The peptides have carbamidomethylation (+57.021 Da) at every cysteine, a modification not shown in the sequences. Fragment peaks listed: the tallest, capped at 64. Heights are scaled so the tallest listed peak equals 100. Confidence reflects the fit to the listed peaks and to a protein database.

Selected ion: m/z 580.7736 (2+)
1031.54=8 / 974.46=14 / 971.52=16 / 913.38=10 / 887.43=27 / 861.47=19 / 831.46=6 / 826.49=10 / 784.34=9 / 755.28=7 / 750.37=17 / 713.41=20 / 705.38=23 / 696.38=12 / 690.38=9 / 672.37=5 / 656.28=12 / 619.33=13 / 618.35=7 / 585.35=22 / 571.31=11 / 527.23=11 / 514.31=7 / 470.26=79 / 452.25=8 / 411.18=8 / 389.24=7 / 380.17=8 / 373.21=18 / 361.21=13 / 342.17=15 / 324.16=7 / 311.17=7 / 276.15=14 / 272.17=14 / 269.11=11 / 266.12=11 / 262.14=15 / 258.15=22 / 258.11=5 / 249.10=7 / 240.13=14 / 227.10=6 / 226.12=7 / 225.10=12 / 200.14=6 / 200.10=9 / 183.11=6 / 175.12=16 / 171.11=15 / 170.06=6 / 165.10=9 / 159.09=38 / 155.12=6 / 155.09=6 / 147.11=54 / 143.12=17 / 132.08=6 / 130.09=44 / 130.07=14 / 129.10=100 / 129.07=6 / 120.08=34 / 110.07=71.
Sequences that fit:
- WSHMTELEK (0.99)
PTMs: none
Elemental formula: C51H77N13O16S
Theoretical neutral mass: 1159.5332 Da
Error: -0.5 ppm
Intensity explained: 40%
Bond coverage: 7 of 8
Observed mass: 1159.533 Da
Order taken from the database: T5-E6
Identified fragments: y1 +K = 147.11, y2 +E = 276.15, y3 +L = 389.24, y5 +TE = 619.33, y6 +M = 750.37, y7 +H = 887.43, y8 +S = 974.46, b3 +WSH = 411.18, y1-H2O = 129.10, y1-NH3 = 130.09, y2-H2O = 258.15, immonium H = 110.07, immonium W = 159.09

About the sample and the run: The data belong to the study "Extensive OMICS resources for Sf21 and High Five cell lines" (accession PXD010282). Species in the dataset: Spodoptera frugiperda and Trichoplusia ni. Digestion enzyme: trypsin. Note that fragments of known charge are reported as if singly charged.